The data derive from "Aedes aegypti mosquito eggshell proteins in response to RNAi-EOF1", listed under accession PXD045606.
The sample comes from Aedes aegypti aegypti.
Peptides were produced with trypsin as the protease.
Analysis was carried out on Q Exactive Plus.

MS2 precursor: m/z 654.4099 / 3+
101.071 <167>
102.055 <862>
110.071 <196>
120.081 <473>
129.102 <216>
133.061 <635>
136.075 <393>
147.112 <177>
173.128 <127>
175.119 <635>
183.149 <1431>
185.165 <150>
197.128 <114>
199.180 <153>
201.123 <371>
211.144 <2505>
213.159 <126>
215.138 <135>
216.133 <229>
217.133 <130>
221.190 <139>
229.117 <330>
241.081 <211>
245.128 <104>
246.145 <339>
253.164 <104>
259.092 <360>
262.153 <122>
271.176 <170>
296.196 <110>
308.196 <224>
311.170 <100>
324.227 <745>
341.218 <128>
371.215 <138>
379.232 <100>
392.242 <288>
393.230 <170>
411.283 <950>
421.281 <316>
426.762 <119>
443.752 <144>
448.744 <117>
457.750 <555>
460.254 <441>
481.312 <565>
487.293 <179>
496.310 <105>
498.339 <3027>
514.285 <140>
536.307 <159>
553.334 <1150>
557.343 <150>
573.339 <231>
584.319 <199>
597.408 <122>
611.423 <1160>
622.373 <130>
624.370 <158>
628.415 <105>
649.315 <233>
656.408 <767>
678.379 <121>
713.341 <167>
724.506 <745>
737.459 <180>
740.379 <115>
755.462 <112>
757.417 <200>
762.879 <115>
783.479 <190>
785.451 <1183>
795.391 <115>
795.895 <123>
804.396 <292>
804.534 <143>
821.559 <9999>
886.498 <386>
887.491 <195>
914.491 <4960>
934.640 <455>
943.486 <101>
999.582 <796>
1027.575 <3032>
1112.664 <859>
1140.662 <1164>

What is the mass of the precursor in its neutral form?
A neutral mass of 1960.208 Da follows from (m/z − 1.00728) × 3.

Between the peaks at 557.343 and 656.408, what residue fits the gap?
Taking the difference yields 99.065, in agreement with valine (V), residue mass 99.068.

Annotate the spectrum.
102.06 = immonium E | 173.13 = int LS-CO | 175.12 = y1 | 183.15 = int LP-CO | 201.12 = int LS | 211.14 = int LP | 229.12 = int VE | 241.08 = int EE-H2O | 253.16 = b2-NH3 | 259.09 = int EE | 271.18 = y2-NH3 | 324.23 = int LLP | 393.23 = b7^2 | 411.28 = y7^2 | 421.28 = int PLIP | 448.74 = b8-H2O^2 | 457.75 = b8^2 | 481.31 = y4-NH3 | 498.34 = y4 | 557.34 = b5 | 611.42 = y5 | 628.42 = a6 | 656.41 = b6 | 724.51 = y6 | 737.46 = y13-H2O^2 | 785.45 = b7 | 804.53 = y7-NH3 | 821.56 = y7 | 886.50 = a8 | 914.49 = b8 | 934.64 = y8 | 999.58 = a9 | 1027.58 = b9 | 1112.66 = a10 | 1140.66 = b10

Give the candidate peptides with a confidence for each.
LRLSSVEELLPLIPIIR - 99%

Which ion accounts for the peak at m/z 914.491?
mz=914.491; ion=b8; description=the first 8 residues (LRLSSVEE), charge 1+

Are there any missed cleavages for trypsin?
1 skipped, after R2.

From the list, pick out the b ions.
b5, b6, b7, b8, b9 and b10.